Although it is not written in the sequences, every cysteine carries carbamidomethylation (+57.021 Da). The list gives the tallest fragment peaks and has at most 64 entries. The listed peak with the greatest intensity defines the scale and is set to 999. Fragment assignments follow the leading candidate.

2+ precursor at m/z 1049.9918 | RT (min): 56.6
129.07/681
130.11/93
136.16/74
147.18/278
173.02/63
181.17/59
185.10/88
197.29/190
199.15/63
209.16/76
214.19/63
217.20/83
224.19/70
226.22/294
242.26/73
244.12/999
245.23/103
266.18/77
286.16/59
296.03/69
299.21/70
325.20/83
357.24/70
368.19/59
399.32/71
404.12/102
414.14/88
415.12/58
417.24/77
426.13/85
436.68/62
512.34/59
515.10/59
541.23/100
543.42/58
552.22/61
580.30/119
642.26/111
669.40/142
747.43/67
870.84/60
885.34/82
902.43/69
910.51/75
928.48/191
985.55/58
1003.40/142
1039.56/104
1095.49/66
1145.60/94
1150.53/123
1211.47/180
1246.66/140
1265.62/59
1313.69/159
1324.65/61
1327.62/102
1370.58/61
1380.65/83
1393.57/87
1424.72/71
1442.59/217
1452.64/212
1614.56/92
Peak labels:
147.18  y(1)
244.12  y(2)
885.34  y(7)
1145.60  y(9)
1246.66  y(10)
1393.57  y(11)
242.26  b(2)
299.21  b(3)
414.14  b(4)
543.42  b(5)
1452.64  b(12)
928.48  b(15)^2+
129.07  y(1)-18
226.22  y(2)-18
224.19  b(2)-18
214.19  a(2)
1424.72  a(12)
136.16  imm Y
Candidates, best first:
  KIGDEYFTFITDCKDPK plus a sodium ion in place of a proton (+21.982 Da), site not determined (fairly confident)
Organism: Homo sapiens
Observed mass: 2097.969 Da

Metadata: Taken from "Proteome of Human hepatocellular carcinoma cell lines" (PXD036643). The biological material was derived from Homo sapiens. Recorded for this sample: run type: fraction series; strain: HCCLM3; material: cultured cells; health: hepatocellular carcinoma; medium: DMEM with 10% fetal bovine serum; extract: whole-cell lysate tryptic peptides, high-pH reversed-phase fractionated; fraction: 5. Digestion: trypsin. Acquired on Q Exactive HF with HCD. Fragment m/z values are accurate only to about 0.5.